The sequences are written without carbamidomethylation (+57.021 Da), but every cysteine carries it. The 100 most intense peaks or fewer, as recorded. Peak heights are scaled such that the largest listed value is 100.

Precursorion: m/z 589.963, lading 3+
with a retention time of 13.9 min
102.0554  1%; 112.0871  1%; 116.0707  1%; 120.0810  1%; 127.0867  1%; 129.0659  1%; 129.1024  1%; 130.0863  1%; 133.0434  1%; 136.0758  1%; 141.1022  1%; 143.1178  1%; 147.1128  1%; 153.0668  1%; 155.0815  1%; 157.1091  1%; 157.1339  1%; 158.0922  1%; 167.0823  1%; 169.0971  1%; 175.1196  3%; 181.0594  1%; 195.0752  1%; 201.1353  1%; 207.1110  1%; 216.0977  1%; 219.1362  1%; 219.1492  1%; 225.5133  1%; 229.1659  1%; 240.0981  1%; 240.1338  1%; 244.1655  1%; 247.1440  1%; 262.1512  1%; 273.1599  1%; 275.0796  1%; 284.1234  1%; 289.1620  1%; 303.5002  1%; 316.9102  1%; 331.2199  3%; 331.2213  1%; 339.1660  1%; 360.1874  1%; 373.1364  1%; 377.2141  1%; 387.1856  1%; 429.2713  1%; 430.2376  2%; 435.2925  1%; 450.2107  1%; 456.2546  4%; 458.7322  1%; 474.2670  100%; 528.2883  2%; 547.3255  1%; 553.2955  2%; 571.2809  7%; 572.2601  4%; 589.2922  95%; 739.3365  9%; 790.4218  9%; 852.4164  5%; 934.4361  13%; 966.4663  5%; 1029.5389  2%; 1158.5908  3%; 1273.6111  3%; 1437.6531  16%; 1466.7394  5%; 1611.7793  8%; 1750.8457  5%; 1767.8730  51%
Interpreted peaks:
immonium E	102.0554
immonium R-NH3	112.0871
y1-H2O	157.1091
y1-NH3	158.0922
y1	175.1196
y4++	273.1599
y2	331.2199
b3	339.1660
y7++	458.7322
y4-NH3	528.2883
y9-NH3++	571.2809
b6	739.3365
b7	852.4164
b8	966.4663
y8	1029.5389
y9	1158.5908
y10	1273.6111
b12	1437.6531
parent	1767.8730
Proposed peptide: (-17.03)-QVQRDELNQEVDRR
Certainty: firm
Next best: none found
PTMs: cyclisation to pyroglutamate on the N-terminus; Share of listed intensity explained: 30%; Backbone bonds with an ion: 9 of 13; Protein's organism: Chlamydomonas reinhardtii; Order not fixed by the main ion series: Q1-Q3, Q9-E10, V11-D12

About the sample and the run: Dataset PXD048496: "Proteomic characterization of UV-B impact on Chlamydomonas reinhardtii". The sample analysed here came from Chlamydomonas reinhardtii. Sample conditions: material: cells, membrane-enriched pellet; treatment: control (UV-B blocked); time: 16 h; medium: High Salt Medium. Proteins were proteolysed with trypsin. Note that the instrument was Q Exactive HF.